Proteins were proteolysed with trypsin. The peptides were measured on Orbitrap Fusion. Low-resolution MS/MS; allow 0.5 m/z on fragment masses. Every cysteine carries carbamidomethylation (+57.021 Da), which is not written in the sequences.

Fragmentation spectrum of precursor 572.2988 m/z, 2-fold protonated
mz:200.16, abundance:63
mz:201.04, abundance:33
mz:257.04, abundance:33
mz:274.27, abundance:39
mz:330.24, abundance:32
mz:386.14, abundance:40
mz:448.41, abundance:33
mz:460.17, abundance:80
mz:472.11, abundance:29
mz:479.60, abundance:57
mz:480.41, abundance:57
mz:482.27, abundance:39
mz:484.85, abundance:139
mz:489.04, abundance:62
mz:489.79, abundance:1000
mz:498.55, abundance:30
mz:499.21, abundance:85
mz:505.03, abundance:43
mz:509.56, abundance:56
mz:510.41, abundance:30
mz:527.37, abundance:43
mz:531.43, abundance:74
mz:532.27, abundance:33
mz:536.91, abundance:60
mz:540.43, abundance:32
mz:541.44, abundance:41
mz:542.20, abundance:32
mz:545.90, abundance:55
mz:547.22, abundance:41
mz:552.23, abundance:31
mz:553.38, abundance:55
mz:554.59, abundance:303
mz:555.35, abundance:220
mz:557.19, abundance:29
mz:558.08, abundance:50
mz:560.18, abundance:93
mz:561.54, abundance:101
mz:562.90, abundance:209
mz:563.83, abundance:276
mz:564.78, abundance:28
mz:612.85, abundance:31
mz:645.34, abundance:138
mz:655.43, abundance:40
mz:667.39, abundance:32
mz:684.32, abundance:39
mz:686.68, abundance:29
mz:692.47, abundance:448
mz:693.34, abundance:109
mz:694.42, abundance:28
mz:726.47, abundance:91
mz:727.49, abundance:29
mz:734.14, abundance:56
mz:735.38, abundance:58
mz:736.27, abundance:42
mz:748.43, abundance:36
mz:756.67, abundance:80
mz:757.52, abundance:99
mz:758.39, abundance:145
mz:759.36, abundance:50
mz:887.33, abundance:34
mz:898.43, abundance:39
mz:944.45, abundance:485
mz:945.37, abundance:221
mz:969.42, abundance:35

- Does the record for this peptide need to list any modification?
  No, none.

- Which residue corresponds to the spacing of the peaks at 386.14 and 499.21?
  The gap equals 113.07 and corresponds to leucine or isoleucine (L/I), which has a residue mass of 113.08.

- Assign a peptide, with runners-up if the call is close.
  AQGEINAWVR - 99%

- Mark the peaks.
  b2 200.16 | y2 274.27 | b4 386.14 | y3 460.17 | b5-NH3 482.27 | b5 499.21 | y5 645.34 | b7 684.32 | y6 758.39 | y6+i 759.36 | y8 944.45 | y8+i 945.37 | b9 969.42

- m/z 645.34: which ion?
  At m/z 645.34: y5, corresponding to the last 5 residues (NAWVR), charge 1+.

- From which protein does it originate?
  Serpin domain-containing protein (KP509_19G072400, A0A8T2SNI3), residues 133 to 142.